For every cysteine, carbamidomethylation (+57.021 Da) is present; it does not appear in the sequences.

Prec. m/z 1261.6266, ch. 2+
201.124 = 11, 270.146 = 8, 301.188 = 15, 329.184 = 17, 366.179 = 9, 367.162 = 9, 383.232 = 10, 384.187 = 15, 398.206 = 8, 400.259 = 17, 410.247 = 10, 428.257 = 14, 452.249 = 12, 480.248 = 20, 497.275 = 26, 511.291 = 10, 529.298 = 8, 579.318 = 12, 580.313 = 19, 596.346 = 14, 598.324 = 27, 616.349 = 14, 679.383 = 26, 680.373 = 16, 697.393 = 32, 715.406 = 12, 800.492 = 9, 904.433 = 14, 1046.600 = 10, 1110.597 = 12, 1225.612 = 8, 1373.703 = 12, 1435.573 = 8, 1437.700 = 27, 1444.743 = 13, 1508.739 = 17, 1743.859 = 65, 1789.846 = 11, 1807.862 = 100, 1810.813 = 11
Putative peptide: GTGIVTSVPSDAPDDYM(+15.99)ALQDLIK
Probability: 0.90
Close rivals: none found
Mods: oxidation on M17 | Chemical formula: C109H176N26O40S | Theoretical neutral mass: 2521.2258 Da | Explained intensity: 67% | Order taken from the database: G1-I4, S7-V8, P9-D11, P13-D14, Y16-M17, A18-K24
Matched peaks:
201.12 → internal VT
301.19 → a4
329.18 → b4
400.26 → a5
410.25 → b5-18
428.26 → b5
511.29 → b6-18
529.30 → b6
598.32 → b7-18
697.39 → b8-18
715.41 → b8
800.49 → y7
904.43 → y16(2+)
1046.60 → y9-64
1110.60 → y9
1225.61 → y10
1373.70 → y12-64
1437.70 → y12
1444.74 → y13-64
1508.74 → y13
1743.86 → y16-64
1789.85 → y16-18
1807.86 → y16

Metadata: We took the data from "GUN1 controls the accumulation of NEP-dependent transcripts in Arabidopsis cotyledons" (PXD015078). The sample is from Arabidopsis thaliana. Sample conditions: strain: Col-0; genotype: wild type; material: seedlings (cotyledons); treatment: lincomycin; time: 6 days after sowing; extract: soluble protein fraction. The digesting enzyme was trypsin. Analysis was carried out on Q Exactive.